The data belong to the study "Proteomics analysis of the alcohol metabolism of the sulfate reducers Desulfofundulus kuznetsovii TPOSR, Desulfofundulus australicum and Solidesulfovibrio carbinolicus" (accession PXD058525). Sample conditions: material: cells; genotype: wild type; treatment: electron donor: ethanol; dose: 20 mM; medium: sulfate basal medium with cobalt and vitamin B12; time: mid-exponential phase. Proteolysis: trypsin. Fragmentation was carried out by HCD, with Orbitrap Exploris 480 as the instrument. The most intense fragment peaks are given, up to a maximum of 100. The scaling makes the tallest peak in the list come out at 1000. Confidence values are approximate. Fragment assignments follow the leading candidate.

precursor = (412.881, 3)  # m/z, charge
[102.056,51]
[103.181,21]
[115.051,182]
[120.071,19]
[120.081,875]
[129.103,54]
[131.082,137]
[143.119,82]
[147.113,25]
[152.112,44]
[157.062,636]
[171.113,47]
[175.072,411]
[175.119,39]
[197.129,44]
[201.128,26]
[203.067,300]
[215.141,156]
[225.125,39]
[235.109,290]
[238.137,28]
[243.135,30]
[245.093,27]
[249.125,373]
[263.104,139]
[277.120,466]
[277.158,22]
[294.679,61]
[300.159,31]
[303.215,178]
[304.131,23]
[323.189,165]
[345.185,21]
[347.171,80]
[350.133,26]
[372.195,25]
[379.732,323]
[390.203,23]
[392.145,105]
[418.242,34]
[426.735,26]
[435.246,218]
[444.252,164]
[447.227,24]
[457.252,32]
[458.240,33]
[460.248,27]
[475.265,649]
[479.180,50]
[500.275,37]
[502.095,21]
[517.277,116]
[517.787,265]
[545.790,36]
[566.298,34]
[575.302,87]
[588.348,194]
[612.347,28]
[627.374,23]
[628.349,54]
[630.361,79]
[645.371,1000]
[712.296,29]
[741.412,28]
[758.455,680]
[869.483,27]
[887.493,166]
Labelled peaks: 147.11 -> y1+ +K, 303.22 -> y2+ +R, 152.11 -> y2++, 418.24 -> y3+ +D, 475.27 -> y4+ +G, 238.14 -> y4++, 588.35 -> y5+ +L, 294.68 -> y5++, 645.37 -> y6+ +G, 323.19 -> y6++, 758.46 -> y7+ +L, 379.73 -> y7++, 887.49 -> y8+ +E, 444.25 -> y8++, 517.79 -> y9++ +F, 575.30 -> y10++ +D, 203.07 -> b2+ +SD, 350.13 -> b3+ +F, 479.18 -> b4+ +E, 129.10 -> y1-H2O+, 457.25 -> y4-H2O+, 458.24 -> y4-NH3+, 628.35 -> y6-NH3+, 869.48 -> y8-H2O+, 435.25 -> y8-H2O++, 566.30 -> y10-H2O++, 175.07 -> a2+, 143.12 -> internal-LG-CO, 171.11 -> internal-LG, 215.14 -> internal-EL-CO, 225.13 -> internal-EL-H2O, 235.11 -> internal-DF-CO, 243.14 -> internal-EL, 249.13 -> internal-FE-CO, 263.10 -> internal-DF, 277.12 -> internal-FE, 300.16 -> internal-ELG, 372.20 -> internal-FEL-H2O, 390.20 -> internal-FEL, 392.15 -> internal-DFE, 447.23 -> internal-FELG, 102.06 -> Imm-E, 120.08 -> Imm-F
Proposed sequence: SDFELGLGDRK
Certainty: 99%
Mods: none | Calculated monoisotopic mass: 1235.6146 Da | Bond coverage: 10 of 10 | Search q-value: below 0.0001 | Source protein: Heterodisulfide reductase subunit A (C3Y92_17700, A0A4P6I4P8) | Residues: 121-131 | Precursor neutral mass: 1235.621 Da | Order not shown by the fragments: none